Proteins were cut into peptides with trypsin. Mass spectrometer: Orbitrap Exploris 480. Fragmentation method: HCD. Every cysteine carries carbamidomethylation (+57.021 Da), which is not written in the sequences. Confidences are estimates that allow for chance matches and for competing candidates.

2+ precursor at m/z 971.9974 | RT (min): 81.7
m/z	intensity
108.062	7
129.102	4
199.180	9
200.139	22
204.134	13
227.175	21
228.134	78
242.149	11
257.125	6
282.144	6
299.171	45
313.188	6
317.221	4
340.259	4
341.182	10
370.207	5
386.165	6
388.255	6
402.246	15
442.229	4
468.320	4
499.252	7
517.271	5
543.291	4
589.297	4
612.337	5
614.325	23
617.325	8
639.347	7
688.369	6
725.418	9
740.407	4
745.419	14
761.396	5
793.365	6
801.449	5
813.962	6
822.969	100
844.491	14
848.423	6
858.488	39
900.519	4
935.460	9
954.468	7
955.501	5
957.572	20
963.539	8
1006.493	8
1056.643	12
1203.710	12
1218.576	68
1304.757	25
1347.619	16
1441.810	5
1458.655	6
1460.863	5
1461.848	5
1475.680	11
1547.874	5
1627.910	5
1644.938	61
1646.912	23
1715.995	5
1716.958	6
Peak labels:
199.180	a2
227.175	b2
228.134	int(GGI)
340.259	b3
370.207	int(IQQ)
386.165	int(QQE)
402.246	y4
468.320	b4
499.252	int(IQQE)
517.271	y5
614.325	y6
725.418	b6
761.396	y7
793.365	y15-H2O 2+
848.423	y8
935.460	y9
1006.493	y10
1218.576	y12
1347.619	y13
1458.655	y14-NH3
1475.680	y14
Proposed sequence: LLIQQEPDASSFPN(+0.98)GGIR
ID confidence: near certain, 99%
Modifications: deamidation on N14; Calculated monoisotopic mass: 1941.9796 Da; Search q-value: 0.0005; Observed mass: 1941.980 Da; Order taken from the database: P7-D8, G15-R18